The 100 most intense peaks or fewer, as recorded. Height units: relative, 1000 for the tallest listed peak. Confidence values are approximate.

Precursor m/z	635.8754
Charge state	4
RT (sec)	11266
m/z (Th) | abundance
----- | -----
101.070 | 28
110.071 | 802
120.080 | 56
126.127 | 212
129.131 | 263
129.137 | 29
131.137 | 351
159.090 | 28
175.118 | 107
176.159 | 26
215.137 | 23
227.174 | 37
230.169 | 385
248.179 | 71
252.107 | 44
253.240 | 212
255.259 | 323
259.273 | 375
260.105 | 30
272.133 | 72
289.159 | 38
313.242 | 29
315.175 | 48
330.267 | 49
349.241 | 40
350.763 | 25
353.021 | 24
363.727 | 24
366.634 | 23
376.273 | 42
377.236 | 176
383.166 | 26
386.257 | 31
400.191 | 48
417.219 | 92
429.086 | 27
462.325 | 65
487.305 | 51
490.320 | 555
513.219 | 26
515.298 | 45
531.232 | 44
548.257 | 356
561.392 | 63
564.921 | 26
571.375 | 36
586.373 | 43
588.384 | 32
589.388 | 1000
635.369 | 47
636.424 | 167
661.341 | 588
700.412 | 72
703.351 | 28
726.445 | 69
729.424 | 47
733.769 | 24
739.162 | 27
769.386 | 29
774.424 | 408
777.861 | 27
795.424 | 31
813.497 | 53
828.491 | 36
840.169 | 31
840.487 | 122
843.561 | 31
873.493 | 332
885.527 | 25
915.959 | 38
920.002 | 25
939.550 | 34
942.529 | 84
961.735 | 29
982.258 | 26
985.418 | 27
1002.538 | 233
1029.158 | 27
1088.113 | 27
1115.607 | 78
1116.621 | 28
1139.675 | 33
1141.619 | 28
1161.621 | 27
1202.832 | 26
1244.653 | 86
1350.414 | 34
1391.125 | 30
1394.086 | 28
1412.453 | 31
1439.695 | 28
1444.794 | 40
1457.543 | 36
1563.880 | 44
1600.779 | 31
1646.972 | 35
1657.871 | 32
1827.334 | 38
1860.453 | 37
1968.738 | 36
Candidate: (+229.16)-FLVHNVK(+229.16)ELEVLLMQNR
Estimated probability: 0.99
Not ruled out: none
Molecular formula: C110[13C]8H196N28[15N]2O29S
Precursor mass error: +0.4 ppm
Matched intensity: 69%
Cleavages seen: 15 of 16
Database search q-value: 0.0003
Observed mass: 2539.472 Da
Stretches of unproven order: E8-L9
Peak identities: 101.070 -> immonium Q, 110.071 -> immonium H, 120.080 -> immonium F, 126.127 -> tag reporter, 129.131 -> tag reporter, 129.137 -> tag reporter, 131.137 -> tag reporter, 175.118 -> y1+, 227.174 -> internal LL, 230.169 -> whole tag, 252.107 -> internal HN, 260.105 -> internal MQ, 272.133 -> y2-NH3+, 289.159 -> y2+, 349.241 -> a1+, 363.727 -> b4++, 377.236 -> b1+, 400.191 -> y3-NH3+, 417.219 -> y3+, 462.325 -> a2+, 487.305 -> internal K(+229.16)E, 490.320 -> b2+, 531.232 -> y4-NH3+, 548.257 -> y4+, 561.392 -> a3+, 571.375 -> b3-H2O+, 586.373 -> internal VK(+229.16)E, 589.388 -> b3+, 661.341 -> y5+, 700.412 -> internal NVK(+229.16)E, 726.445 -> b4+, 774.424 -> y6+, 840.487 -> b5+, 873.493 -> y7+, 939.550 -> b6+, 1002.538 -> y8+, 1244.653 -> y10+

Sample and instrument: Organism: Mytilus galloprovincialis. Recorded for this sample: run type: fraction series; material: gills; mixed conditions: control, solvent control (acetone) and TDCPP 10 µg/L at 7 and 28 days; extract: high pH reversed-phase peptide fraction; fraction: fraction 8. Digestion of the proteins employed trypsin. Instrument | LTQ Orbitrap Elite.